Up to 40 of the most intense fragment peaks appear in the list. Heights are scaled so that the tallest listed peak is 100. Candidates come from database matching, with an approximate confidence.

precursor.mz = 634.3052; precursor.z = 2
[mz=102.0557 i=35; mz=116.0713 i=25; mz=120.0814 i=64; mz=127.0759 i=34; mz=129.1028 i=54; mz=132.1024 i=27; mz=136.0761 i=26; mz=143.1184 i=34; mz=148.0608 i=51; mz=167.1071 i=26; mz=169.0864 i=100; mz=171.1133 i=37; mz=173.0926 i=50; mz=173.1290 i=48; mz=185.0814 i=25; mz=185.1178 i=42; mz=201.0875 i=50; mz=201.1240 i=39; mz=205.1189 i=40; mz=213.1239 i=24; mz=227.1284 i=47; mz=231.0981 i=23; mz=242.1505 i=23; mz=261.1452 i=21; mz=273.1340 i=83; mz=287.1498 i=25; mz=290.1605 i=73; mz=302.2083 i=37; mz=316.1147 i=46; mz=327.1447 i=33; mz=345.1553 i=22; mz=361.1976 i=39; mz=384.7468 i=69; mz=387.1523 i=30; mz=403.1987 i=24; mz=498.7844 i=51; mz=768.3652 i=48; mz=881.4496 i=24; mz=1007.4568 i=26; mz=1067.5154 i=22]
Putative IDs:
  AEDALGGHQGALE [almost certain, 99%]
Modified residues: none
Molecular formula: C52H82N16O21
Theoretical neutral mass: 1266.5840 Da
Share of listed intensity explained: 27%
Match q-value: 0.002
Source protein: Corticoliberin (Crh, Q8CIT0)
Residues: 128-140
Measured neutral mass: 1266.596 Da
Ion assignments:
102.0557	imm(E)
148.0608	y1
173.0926	a2
201.0875	b2
242.1505	internal ALG
261.1452	y2
316.1147	b3
387.1523	b4
768.3652	y8
881.4496	y9
1007.4568	b11
1067.5154	y11

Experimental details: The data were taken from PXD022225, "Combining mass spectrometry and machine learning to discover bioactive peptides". In terms of species, the sample is from Mus musculus. Experimental condition: material: brain; strain: C57BL/KS; genotype: Lepr db/+; health: lean control; time: age 15 weeks. Sample preparation did not include digestion with a protease. Precursors were fragmented using HCD.